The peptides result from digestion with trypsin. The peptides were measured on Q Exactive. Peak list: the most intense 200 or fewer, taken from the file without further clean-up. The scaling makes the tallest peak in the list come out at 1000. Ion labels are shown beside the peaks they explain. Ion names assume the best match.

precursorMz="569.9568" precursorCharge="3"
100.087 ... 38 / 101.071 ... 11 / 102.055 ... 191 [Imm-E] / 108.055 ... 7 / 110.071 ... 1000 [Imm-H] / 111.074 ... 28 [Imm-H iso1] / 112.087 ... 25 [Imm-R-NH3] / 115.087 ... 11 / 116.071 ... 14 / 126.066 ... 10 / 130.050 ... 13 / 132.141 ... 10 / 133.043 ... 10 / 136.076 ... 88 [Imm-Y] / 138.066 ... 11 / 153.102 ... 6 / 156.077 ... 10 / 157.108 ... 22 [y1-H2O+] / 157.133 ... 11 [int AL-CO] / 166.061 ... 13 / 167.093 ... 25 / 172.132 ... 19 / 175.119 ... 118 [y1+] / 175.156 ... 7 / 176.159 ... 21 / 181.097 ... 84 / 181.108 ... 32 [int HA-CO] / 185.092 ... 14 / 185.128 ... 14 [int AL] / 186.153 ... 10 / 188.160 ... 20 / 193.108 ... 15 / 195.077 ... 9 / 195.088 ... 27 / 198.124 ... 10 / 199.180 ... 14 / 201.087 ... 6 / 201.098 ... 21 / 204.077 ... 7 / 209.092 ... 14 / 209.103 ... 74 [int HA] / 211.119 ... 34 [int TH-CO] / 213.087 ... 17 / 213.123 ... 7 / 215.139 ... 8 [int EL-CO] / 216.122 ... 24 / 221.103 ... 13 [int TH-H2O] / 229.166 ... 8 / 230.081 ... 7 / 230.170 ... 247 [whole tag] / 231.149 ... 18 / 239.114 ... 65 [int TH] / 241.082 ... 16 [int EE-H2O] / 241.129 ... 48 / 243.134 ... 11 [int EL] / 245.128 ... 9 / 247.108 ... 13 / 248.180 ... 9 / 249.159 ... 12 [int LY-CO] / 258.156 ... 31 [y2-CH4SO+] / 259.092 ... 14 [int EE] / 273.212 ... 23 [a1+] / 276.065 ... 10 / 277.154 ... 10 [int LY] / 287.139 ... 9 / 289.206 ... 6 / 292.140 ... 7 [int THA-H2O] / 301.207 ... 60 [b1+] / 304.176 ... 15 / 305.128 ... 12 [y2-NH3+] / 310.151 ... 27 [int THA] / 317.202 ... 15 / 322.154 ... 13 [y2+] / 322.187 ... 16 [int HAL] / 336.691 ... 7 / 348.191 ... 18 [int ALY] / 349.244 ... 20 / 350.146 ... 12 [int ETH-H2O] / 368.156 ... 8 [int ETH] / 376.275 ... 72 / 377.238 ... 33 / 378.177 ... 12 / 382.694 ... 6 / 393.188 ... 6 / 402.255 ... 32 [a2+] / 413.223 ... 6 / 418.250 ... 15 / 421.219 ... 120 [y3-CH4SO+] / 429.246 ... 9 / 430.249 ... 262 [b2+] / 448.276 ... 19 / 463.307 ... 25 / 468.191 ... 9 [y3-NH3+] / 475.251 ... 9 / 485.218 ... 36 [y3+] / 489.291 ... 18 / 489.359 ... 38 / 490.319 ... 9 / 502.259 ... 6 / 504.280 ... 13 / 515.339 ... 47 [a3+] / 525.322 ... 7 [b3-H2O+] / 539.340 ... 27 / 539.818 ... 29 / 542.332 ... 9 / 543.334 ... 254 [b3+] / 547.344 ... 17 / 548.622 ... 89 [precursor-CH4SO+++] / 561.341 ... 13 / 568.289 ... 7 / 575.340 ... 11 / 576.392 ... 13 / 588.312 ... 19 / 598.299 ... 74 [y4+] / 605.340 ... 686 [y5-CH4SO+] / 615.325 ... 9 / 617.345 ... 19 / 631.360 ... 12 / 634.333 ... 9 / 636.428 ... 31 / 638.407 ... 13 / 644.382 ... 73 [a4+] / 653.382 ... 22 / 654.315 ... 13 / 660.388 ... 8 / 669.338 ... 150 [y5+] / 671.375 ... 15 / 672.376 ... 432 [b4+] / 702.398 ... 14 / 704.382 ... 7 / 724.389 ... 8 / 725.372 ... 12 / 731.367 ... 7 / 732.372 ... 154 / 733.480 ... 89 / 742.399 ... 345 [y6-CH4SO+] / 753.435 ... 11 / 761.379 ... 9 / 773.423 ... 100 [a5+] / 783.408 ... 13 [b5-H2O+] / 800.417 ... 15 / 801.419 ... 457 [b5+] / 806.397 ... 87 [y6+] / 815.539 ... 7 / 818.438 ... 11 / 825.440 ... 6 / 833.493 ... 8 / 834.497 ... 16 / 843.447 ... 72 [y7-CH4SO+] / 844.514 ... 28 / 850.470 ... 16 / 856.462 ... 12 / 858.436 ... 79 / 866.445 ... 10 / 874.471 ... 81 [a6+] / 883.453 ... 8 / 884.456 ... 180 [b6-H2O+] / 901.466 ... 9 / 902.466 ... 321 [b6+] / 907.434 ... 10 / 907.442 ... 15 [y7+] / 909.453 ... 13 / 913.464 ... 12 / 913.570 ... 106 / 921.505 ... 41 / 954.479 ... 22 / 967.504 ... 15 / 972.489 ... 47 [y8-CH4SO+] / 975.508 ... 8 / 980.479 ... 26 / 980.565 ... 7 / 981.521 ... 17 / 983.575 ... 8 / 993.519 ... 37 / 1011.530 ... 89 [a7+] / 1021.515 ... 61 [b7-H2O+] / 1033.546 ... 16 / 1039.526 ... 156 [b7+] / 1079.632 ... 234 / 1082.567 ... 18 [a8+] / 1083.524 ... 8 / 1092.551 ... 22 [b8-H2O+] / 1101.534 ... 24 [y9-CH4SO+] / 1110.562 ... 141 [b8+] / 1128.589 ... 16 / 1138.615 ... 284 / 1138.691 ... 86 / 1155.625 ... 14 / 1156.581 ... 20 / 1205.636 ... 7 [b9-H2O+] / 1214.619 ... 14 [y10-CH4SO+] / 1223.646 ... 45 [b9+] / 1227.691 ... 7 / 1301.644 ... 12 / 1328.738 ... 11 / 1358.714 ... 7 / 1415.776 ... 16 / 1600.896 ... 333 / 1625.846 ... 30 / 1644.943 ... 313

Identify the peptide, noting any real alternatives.
(tmt)-AELEETHALYM(ox)R (secure)